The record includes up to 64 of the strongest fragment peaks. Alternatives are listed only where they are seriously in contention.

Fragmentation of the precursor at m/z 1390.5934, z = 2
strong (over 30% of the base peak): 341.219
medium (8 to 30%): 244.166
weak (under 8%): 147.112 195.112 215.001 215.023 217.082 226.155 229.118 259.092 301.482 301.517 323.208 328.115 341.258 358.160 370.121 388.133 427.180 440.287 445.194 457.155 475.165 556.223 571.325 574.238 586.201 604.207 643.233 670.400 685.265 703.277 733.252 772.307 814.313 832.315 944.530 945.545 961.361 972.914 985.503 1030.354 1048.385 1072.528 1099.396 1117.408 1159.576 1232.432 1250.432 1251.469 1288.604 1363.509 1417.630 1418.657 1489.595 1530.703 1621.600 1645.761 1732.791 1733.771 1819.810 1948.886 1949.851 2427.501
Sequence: VEESEEEESSDLEESSGEEVMVPPK
Certainty: 99%
Elemental formula: C113H178N26O53S
Monoisotopic mass: 2779.1753 Da
Error: -1.1 ppm
Explained intensity: 80%
Bonds covered: 21 of 24
From protein: Nucleolin (NCL, P15771)
Residues: 24-48
Fragment assignments:
- y1, 147.11
- y2, 244.17
- y3, 341.22
- y4, 440.29
- y5, 571.33
- y6, 670.40
- y9, 985.50
- y10, 1072.53
- y11, 1159.58
- y12, 1288.60
- y13, 1417.63
- y15, 1645.76
- y16, 1732.79
- y17, 1819.81
- y18, 1948.89
- b2, 229.12
- b3, 358.16
- b4, 445.19
- b5, 574.24
- b6, 703.28
- b7, 832.32
- b8, 961.36
- b9, 1048.39
- b11, 1250.43
- b14, 1621.60
- y2-H2O, 226.16
- y3-H2O, 323.21
- b4-H2O, 427.18
- b5-H2O, 556.22
- b6-H2O, 685.27
- b7-H2O, 814.31
- b10-H2O, 1117.41
- b11-H2O, 1232.43
- internal PP, 195.11
- internal ES, 217.08
- internal EE, 259.09
- internal EEE-H2O, 370.12
- internal EEE, 388.13
- internal EESE, 475.17

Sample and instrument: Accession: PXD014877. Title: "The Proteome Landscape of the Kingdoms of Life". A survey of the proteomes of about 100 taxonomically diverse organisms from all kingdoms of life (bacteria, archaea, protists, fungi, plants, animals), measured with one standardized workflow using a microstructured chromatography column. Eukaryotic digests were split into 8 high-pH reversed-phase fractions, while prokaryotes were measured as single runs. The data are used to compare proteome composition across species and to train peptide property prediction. Experimental condition: organism: Gallus gallus; fraction: high-pH fraction 7. Proteins were digested with trypsin. Which instrument and fragmentation? Q Exactive and HCD.